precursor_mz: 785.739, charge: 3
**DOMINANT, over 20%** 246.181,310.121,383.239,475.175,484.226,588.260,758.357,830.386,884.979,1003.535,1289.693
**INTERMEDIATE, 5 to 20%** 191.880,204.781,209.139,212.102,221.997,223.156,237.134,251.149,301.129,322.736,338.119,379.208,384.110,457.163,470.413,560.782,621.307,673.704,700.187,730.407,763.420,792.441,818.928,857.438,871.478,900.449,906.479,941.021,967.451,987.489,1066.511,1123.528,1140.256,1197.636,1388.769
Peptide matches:
  [Carbamyl]-MYHLLEHVGTKPNVFYHVK, 85%
  none of these, 15%
PTMs: carbamylation on the N-terminus; Monoisotopic mass: 2354.1994 Da; Bonds covered: 12 of 18; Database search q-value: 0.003; Observed mass: 2354.195 Da
Ion assignments: y2 at 246.181, y3 at 383.239, y6 at 792.441, y7 at 906.479, y8 at 1003.535, y11 at 1289.693, y12 at 1388.769, y13^2+ at 763.420, y16^2+ at 941.021, b2 at 338.119, b3 at 475.175, b4 at 588.260, b6 at 830.386, b7 at 967.451, b7^2+ at 484.226, b8 at 1066.511, b9 at 1123.528, y14-H2O^2+ at 818.928, b3-H2O at 457.163, a2 at 310.121, internal HV-CO at 209.139, internal PN at 212.102, internal HL-CO at 223.156, internal HV at 237.134, internal HL at 251.149, internal YH at 301.129, internal PNVFYH at 758.357

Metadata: The sample analysed here came from Flavobacterium johnsoniae UW101. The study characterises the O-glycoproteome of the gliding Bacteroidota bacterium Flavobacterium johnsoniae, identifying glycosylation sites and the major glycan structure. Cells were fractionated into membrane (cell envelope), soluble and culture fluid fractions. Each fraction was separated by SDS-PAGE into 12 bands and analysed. Sample details: strain: UW101; extract: SDS-PAGE gel bands, trypsin digest. Protease used: trypsin. What were the spectra measured on? Orbitrap Fusion Lumos.